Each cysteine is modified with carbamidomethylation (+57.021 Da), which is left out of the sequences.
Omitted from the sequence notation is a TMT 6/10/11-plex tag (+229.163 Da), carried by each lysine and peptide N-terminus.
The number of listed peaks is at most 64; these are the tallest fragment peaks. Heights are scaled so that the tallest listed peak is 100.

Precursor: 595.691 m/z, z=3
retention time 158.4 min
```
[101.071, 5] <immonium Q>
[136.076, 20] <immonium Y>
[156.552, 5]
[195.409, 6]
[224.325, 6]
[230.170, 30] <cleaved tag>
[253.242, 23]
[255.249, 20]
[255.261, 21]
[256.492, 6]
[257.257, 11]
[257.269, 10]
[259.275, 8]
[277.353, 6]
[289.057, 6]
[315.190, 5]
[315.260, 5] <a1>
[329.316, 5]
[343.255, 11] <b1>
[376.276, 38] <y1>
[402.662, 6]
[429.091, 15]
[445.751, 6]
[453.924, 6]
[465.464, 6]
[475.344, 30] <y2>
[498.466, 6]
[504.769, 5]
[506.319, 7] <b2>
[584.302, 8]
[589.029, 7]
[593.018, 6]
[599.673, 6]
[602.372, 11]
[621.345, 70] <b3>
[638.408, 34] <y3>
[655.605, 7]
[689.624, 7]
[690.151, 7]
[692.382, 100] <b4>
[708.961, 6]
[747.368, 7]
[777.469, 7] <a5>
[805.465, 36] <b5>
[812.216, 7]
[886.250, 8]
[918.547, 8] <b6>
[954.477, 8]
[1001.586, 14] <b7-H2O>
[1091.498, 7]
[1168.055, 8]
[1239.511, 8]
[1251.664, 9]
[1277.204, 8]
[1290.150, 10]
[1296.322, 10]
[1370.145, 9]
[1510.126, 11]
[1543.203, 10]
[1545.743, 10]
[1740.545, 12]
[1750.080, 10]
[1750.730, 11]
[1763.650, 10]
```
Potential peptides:
1. LYDAILTQYVK (99%)
Modifications: only the fixed ones | Backbone bonds with an ion: 9 of 10 | Precursor neutral mass: 1784.051 Da | Order not fixed by the main ion series: T7-Q8

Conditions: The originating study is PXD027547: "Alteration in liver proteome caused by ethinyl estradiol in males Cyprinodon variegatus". The sample was obtained from Cyprinodon variegatus. The sample: run type: fraction series; material: liver; sex: male; TMT mix: 5 ethinyl estradiol 100 ng/L pools and 5 solvent control (DMSO) pools; time: 7 days exposure. The peptides result from digestion with trypsin. Spectrometer: LTQ Orbitrap Elite.